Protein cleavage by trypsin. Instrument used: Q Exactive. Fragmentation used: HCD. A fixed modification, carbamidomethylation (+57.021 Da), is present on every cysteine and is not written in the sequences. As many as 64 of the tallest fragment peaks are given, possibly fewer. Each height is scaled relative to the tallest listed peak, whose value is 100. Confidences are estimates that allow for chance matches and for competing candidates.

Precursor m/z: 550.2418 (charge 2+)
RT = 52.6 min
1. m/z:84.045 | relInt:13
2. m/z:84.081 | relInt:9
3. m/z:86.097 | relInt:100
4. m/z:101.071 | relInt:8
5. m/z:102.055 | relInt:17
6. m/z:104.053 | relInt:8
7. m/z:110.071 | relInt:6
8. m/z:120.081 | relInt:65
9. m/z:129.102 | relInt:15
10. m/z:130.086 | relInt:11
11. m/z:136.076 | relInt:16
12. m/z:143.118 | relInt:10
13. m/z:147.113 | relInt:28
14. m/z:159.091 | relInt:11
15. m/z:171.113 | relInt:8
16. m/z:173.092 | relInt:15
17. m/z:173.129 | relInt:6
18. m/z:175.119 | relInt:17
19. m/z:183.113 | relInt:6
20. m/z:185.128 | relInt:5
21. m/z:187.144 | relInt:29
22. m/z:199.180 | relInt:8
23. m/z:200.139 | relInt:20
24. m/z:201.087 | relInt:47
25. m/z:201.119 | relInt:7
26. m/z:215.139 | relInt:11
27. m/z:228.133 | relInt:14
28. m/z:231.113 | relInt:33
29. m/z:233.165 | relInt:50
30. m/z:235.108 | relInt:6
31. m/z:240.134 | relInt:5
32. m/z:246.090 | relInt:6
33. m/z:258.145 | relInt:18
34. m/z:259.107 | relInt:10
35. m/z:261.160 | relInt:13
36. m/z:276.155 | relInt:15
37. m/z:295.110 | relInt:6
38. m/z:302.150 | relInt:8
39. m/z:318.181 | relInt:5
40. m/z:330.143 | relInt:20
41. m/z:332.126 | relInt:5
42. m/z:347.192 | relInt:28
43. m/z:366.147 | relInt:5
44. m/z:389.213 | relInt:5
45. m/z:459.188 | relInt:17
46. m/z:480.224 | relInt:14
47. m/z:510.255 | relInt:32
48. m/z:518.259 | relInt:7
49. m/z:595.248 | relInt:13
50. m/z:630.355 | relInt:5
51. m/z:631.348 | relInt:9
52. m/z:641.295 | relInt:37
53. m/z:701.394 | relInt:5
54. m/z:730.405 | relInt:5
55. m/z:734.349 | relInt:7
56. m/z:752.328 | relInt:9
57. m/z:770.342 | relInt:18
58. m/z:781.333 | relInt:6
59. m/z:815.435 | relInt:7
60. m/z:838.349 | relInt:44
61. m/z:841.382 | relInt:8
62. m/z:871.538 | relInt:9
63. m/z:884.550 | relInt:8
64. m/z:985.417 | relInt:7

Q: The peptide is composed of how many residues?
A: Residue count: 9.

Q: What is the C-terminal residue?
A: Lysine, i.e. K.

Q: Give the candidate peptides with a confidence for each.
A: {"[-17.0265]-QFAEMYAEK": 0.99}

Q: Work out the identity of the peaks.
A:
84.045,a1+
84.081,imm(K-NH3)
101.071,imm(Q)
102.055,imm(E)
104.053,imm(M)
120.081,imm(F)
129.102,y1-H2O+
130.086,y1-NH3+
136.076,imm(Y)
147.113,y1+
231.113,a2+
258.145,y2-H2O+
259.107,b2+
276.155,y2+
302.150,a3+
330.143,b3+
332.126,internal AEM
347.192,y3+
366.147,internal MYA
459.188,b4+
510.255,y4+
641.295,y5+
752.328,y6-H2O+
770.342,y6+
841.382,y7+

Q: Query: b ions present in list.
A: b2, b3 and b4.

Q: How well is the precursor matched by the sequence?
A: The m/z should be 550.2419 in theory, so the error is -0.1 ppm.

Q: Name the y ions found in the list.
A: y1, y2, y3, y4, y5, y6 and y7.